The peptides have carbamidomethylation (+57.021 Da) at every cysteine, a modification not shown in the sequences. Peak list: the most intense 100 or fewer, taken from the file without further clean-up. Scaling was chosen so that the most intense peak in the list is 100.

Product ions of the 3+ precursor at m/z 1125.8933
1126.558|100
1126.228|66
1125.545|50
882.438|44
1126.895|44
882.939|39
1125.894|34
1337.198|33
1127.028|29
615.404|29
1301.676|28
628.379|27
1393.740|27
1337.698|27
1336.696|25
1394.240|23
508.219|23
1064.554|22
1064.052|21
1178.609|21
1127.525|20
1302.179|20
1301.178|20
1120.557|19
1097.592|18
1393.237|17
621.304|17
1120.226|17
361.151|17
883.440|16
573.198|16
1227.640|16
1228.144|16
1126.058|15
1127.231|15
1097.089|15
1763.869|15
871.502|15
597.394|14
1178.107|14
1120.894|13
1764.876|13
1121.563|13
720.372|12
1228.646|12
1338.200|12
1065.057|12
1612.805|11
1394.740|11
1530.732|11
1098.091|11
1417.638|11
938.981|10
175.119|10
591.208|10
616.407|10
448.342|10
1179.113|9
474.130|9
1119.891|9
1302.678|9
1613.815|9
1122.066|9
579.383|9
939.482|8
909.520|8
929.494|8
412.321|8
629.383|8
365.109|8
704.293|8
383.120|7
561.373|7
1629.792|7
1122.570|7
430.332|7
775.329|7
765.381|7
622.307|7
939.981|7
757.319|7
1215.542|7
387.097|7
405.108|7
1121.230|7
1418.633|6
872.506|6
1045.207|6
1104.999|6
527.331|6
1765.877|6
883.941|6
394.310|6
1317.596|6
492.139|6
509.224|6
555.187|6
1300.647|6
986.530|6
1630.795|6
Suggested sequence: EDCSVLAFVLDHLLPHTQNAEDKDTPALAR (confidence 0.99)
Chemical formula: C146H231N41O49S
Theoretical neutral mass: 3374.6565 Da
Error: +0.5 ppm
Explained intensity: 68%
Source protein: E3 ubiquitin-protein ligase HUWE1 (HUWE1, Q7Z6Z7)
Annotated peaks: 175.119 = y1, 387.097 = b3-H2O, 405.108 = b3, 474.130 = b4-H2O, 492.139 = b4, 527.331 = y5, 573.198 = b5-H2O, 591.208 = b5, 628.379 = y6, 629.383 = y6 iso1, 704.293 = b6, 757.319 = b7-H2O, 765.381 = y14++, 775.329 = b7, 871.502 = y8, 872.506 = y8 iso1, 882.438 = y16++, 882.939 = y16++ iso1, 883.440 = y16++ iso2, 883.941 = y16++ iso3, 938.981 = y17++, 939.482 = y17++ iso1, 939.981 = y17++ iso2, 986.530 = y9, 1064.052 = y19++, 1064.554 = y19++ iso1, 1065.057 = y19++ iso2, 1119.891 = precursor-H2O+++, 1120.226 = precursor-H2O+++ iso1, 1120.557 = precursor-H2O+++ iso2, 1120.894 = precursor-H2O+++ iso3, 1125.894 = precursor+++, 1126.228 = precursor+++ iso1, 1126.558 = precursor+++ iso2, 1126.895 = precursor+++ iso3, 1178.107 = y21++, 1178.609 = y21++ iso1, 1179.113 = y21++ iso2, 1227.640 = y22++, 1228.144 = y22++ iso1, 1228.646 = y22++ iso2, 1300.647 = y12, 1301.178 = y23++, 1301.676 = y23++ iso1, 1302.179 = y23++ iso2, 1302.678 = y23++ iso3, 1336.696 = y24++, 1337.198 = y24++ iso1, 1337.698 = y24++ iso2, 1338.200 = y24++ iso3, 1393.237 = y25++, 1393.740 = y25++ iso1, 1394.240 = y25++ iso2, 1394.740 = y25++ iso3, 1612.805 = b14, 1613.815 = b14 iso1, 1763.869 = y16, 1764.876 = y16 iso1, 1765.877 = y16 iso2

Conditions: Source organism: Homo sapiens. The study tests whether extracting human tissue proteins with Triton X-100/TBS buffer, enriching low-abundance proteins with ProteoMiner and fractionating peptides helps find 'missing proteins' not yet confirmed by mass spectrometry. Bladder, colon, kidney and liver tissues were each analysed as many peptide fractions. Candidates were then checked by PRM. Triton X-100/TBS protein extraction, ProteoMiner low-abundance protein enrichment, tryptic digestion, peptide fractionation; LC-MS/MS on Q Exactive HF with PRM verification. The sample: material: bladder tissue; method: LC-MS/MS, Q Exactive HF. The digesting enzyme was trypsin. The peptide ions were fragmented by HCD.